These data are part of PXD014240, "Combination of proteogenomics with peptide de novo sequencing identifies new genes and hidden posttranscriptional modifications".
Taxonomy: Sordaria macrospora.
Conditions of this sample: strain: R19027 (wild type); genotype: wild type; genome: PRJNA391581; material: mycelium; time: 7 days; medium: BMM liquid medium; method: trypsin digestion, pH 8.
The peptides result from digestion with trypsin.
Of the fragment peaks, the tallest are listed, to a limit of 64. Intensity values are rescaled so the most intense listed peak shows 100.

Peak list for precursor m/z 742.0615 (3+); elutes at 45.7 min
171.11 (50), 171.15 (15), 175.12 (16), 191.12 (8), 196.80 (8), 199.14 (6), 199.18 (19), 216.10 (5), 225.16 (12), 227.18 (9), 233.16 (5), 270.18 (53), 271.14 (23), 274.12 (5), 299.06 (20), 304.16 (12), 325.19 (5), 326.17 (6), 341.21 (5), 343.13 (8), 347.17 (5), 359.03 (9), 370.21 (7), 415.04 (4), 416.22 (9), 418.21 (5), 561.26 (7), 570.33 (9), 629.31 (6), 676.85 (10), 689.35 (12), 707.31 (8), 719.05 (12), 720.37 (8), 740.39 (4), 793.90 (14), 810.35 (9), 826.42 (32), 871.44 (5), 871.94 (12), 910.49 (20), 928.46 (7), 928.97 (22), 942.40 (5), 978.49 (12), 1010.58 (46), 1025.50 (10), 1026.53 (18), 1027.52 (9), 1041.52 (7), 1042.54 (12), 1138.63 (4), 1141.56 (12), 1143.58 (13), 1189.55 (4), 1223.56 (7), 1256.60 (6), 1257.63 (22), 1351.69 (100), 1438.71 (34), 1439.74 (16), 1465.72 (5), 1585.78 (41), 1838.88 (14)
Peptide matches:
#1 AVVVNGVFSPIDTVHKQEER, probability 99%
Theoretical neutral mass: 2223.1648 Da
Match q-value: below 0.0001
Species: Sordaria macrospora
Marked peaks: 171.11 b(2), 171.15 int VV-28, 175.12 y(1), 199.14 int VV, 270.18 b(3), 271.14 int VNG, 304.16 y(2), 326.17 int PID, 370.21 int VVNG, 418.21 int NGVF, 561.26 y(4), 689.35 y(5), 826.42 y(6), 871.44 y(15)^2, 928.46 y(16)^2, 1026.53 y(8), 1027.52 y(18)^2, 1141.56 y(9), 1351.69 y(11), 1438.71 y(12), 1585.78 y(13), 1838.88 y(16)-17